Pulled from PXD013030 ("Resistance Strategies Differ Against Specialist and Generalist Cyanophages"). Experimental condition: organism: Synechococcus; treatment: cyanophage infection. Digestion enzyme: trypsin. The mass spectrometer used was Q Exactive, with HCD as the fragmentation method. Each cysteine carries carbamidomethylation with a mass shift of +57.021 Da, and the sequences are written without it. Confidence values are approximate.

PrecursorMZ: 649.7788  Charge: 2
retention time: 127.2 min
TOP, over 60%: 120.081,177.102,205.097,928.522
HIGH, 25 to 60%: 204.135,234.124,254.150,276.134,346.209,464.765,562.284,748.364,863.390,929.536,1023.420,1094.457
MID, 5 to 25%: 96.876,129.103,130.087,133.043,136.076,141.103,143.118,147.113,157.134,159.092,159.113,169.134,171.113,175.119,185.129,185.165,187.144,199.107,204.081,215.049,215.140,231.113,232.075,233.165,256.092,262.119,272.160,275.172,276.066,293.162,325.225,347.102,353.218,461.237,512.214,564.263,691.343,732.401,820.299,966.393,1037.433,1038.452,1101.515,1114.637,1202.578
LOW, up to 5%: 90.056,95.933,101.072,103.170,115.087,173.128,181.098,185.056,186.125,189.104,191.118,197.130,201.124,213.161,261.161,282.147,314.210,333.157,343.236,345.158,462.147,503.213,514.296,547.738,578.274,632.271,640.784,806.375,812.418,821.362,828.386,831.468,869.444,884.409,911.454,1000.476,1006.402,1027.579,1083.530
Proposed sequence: unidentified
Observed mass: 1297.543 Da